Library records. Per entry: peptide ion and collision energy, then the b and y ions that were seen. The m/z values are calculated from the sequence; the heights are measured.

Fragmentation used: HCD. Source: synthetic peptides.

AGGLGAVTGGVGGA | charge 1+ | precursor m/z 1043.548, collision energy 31
[204.098, 210] (y3)
[299.171, 290] (b4)
[356.193, 300] (b5)
[427.230, 1000] (b6)
[518.257, 790] (y7)
[526.298, 590] (b7)
[617.325, 260] (y8)
[627.346, 270] (b8)
[741.389, 570] (b10)
[840.457, 330] (b11)

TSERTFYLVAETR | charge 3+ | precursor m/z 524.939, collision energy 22
[175.119, 20] (y1)
[189.087, 30] (b2)
[238.627, 40] (y4++)
[276.167, 110] (y2)
[288.161, 190] (y5++)
[344.703, 70] (y6++)
[361.677, 30] (b6++)
[405.209, 220] (y3)
[426.235, 30] (y7++)
[443.209, 210] (b7++)
[474.231, 10] (b4)
[476.246, 1000] (y4)
[499.751, 380] (b8++)
[549.285, 170] (b9++)
[550.293, 20] (y9++)
[575.315, 780] (y5)
[584.803, 40] (b10++)
[688.399, 210] (y6)
[692.865, 120] (y11++)
[722.347, 130] (b6)
[736.381, 60] (y12++)
[851.462, 40] (y7)
[885.410, 370] (b7)
[998.494, 380] (b8)
[1097.563, 20] (b9)

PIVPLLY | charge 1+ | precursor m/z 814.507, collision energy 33
[182.081, 20] (y1)
[211.144, 1000] (b2)
[295.165, 260] (y2)
[310.213, 310] (b3)
[407.265, 80] (b4)
[408.249, 30] (y3)
[505.302, 570] (y4)
[520.349, 80] (b5)
[604.370, 70] (y5)
[633.433, 60] (b6)